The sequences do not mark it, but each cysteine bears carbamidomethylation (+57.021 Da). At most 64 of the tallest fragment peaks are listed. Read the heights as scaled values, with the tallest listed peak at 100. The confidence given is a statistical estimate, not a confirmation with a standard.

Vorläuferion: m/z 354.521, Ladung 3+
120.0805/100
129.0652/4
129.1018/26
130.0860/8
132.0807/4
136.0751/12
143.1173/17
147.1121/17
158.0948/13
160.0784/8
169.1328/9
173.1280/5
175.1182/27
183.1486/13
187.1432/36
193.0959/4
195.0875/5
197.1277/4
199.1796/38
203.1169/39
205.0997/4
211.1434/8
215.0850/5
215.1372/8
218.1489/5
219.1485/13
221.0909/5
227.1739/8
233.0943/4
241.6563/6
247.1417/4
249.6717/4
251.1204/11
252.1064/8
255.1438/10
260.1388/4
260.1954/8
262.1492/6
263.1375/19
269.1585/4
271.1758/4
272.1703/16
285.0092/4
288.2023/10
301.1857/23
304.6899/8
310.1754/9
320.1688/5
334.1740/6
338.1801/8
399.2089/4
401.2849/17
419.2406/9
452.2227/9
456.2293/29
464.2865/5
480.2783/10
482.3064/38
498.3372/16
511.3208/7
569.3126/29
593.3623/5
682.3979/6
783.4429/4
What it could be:
- FMTLLGHSR - 0.99
Matched intensity: 26%
Protein match: 2-oxoglutarate dehydrogenase-like, mitochondrial (Ogdhl, E9Q7L0)
Position in protein: 978-986
Observed mass: 1060.541 Da
Order not shown by the fragments: F1-M2
Peak assignments: 120.08 (imm. F) | 175.12 (y1+) | 251.12 (a2+) | 262.15 (y2+) | 399.21 (y3+) | 456.23 (y4+) | 569.31 (y5+) | 682.40 (y6+) | 783.44 (y7+)

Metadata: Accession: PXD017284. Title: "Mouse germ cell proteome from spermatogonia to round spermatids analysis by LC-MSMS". Species: Mus musculus. Experimental condition: material: male germ cells; fraction: fraction 5. Digestion of the proteins employed trypsin. How were the spectra acquired? On Q Exactive HF, using HCD.